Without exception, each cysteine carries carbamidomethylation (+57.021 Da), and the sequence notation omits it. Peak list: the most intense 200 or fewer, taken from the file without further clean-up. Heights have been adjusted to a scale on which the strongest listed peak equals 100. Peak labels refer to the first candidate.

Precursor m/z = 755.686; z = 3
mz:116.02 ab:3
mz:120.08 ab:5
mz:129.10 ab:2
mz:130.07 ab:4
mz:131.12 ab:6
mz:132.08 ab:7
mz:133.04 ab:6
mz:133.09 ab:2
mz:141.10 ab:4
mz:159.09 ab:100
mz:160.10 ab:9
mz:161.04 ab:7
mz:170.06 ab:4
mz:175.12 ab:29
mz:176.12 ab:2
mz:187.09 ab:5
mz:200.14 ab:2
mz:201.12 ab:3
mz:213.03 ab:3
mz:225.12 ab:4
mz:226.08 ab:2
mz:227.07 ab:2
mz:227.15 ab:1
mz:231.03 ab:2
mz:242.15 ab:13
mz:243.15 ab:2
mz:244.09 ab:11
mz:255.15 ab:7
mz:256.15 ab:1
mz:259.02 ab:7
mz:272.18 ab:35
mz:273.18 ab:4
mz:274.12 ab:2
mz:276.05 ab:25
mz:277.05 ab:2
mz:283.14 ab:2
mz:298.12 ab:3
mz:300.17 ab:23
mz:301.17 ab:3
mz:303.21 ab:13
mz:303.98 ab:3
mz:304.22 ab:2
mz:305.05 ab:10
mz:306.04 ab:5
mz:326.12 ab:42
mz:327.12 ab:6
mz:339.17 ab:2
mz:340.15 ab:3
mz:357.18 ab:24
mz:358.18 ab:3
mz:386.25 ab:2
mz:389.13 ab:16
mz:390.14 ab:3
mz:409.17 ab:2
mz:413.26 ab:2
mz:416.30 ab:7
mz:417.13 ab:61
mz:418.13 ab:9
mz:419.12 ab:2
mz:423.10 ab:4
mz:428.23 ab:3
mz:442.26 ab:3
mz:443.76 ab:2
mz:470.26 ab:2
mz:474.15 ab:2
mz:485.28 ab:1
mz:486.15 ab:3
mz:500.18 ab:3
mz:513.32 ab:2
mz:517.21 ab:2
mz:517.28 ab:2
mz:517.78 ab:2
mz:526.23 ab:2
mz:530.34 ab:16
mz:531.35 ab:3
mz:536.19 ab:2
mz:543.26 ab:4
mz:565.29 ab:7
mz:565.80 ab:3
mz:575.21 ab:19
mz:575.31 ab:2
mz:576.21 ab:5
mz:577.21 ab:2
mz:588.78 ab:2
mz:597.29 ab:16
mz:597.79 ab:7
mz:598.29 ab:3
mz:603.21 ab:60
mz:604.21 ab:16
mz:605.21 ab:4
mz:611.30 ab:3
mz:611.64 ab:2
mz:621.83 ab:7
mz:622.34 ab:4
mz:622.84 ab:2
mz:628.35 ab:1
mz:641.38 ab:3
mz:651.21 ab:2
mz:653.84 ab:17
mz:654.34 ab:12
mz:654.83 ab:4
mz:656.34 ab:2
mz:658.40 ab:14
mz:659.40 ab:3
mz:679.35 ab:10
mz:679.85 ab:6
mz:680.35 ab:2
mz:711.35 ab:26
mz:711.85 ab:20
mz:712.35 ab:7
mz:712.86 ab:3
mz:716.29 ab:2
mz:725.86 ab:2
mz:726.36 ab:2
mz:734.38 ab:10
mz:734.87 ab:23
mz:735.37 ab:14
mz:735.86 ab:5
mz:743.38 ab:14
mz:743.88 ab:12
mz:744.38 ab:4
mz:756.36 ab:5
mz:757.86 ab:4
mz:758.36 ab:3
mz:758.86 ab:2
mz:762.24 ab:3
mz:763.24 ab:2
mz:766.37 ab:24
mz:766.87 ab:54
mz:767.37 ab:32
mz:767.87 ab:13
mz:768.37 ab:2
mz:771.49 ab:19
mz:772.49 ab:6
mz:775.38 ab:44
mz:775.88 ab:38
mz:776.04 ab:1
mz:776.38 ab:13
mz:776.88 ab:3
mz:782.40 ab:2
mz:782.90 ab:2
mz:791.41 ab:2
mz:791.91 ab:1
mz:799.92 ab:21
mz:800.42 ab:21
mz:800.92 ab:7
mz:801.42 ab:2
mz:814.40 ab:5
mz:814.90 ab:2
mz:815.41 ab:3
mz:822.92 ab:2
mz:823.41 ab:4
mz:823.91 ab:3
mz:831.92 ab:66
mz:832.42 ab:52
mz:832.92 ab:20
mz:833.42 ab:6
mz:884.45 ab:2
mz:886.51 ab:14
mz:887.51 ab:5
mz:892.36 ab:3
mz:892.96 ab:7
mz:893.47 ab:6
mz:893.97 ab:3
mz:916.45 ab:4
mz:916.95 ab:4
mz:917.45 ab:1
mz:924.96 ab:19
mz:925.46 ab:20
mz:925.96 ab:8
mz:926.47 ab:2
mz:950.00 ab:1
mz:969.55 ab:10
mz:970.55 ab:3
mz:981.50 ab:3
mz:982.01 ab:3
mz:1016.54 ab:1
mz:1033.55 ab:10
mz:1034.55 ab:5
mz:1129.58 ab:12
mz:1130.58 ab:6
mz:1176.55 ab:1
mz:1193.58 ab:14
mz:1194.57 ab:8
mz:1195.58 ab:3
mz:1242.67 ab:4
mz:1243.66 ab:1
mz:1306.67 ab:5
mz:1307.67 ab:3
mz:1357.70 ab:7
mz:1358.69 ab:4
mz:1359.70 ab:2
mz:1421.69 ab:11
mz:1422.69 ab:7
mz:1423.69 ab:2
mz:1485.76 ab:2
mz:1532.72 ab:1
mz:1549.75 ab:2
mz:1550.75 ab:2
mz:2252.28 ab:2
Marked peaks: -
Hits: unknown

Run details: Organism of origin: Homo sapiens. The protein sample was treated with trypsin for digestion. Spectra from Q Exactive, fragmentation method HCD.